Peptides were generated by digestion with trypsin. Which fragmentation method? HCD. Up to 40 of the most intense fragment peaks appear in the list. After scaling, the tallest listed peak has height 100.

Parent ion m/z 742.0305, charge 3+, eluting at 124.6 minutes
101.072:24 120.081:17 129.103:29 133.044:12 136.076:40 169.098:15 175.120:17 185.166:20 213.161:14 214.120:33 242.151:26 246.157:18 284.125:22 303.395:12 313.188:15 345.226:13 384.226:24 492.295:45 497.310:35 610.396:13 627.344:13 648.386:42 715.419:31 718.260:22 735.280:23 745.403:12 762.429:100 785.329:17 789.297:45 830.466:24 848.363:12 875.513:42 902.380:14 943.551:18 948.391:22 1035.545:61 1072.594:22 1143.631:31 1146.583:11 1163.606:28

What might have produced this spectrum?
VNPADC(cam)AGYLQC(cam)INGVFVAR, probability 0.99

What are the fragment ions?
101.072: imm Q
120.081: imm F
133.044: imm C(cam)
136.076: imm Y
169.098: int PA
175.120: y1
214.120: b2
242.151: int LQ
246.157: y2
284.125: int PAD
345.226: y3
384.226: int INGV
492.295: y4
648.386: y6
745.403: y7-17
762.429: y7
785.329: b8
875.513: y8
948.391: b9
1035.545: y9
1146.583: y10-17
1163.606: y10
Another precursor seems to contribute: VLQAELNVEDIIK, 2+, precursor 742.43. Ions: b2 213.161, y7 830.466, y8 943.551, y9 1072.594, y10 1143.631